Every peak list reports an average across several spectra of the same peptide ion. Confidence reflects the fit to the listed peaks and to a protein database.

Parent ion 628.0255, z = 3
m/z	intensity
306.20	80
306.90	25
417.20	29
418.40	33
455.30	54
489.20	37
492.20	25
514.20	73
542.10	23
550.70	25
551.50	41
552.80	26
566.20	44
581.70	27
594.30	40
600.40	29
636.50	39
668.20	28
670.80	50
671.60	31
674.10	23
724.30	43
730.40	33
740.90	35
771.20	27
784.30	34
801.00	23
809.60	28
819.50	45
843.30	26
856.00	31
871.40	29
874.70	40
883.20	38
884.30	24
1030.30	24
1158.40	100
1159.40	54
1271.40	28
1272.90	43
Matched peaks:
  417.20 y3
  514.20 y4
  306.20 y5^2
  724.30 y6
  670.80 y11^2
  819.50 y14^2
  542.10 b5
  1030.30 b9
  1158.40 b10
  1271.40 b11
  636.50 b11^2
  784.30 b7 or y13^2
  1159.40 b10 13C
Potential peptides:
1) LMALIELVFQLPPNQR (confidence 99%)
Mods: none
Formula: C87H144N22O22S
Theoretical neutral mass: 1881.0546 Da
Source protein: Probable 26S proteasome regulatory subunit rpn9 (rpn9, Q9US13)
Organism: Schizosaccharomyces pombe
Order not shown by the fragments: L1-M2, A3-I5, E6-F9, N14-R16

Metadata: The material is from Schizosaccharomyces pombe. Peptides were fragmented with CID. Expect fragment mass errors of up to 0.5 m/z.